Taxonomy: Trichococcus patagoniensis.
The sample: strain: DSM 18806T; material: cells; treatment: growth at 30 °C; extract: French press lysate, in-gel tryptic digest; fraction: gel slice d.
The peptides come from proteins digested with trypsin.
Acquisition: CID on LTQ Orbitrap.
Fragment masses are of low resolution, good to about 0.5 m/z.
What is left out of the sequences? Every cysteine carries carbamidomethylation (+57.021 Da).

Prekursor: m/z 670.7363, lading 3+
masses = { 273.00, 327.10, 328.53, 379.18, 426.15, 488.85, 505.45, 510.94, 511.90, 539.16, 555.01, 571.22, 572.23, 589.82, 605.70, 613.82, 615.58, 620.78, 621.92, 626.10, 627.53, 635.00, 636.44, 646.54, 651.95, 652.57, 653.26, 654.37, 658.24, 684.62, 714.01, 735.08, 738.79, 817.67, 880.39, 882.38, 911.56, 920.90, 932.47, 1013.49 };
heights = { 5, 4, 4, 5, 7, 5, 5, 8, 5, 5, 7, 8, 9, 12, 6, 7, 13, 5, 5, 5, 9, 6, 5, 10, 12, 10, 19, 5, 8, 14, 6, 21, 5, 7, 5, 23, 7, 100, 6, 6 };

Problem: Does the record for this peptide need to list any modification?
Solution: No.

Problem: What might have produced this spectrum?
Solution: AVEELTLISGQKPVITLAK (high, 99%)

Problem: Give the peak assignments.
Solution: {"y17^2": 920.90, "y14^2": 735.08, "y13^2": 684.62, "b18^2": 932.47, "b10": 1013.49}

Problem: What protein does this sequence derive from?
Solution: Large ribosomal subunit protein uL5 (rplE, A0A2T5IP92), residues 53 to 71.

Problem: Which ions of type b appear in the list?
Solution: b10 and b18.

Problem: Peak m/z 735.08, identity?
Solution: The ion observed at m/z 735.08 is y14^2. It represents the last 14 residues (TLISGQKPVITLAK), charge 2+.

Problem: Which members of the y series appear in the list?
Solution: y13, y14 and y17.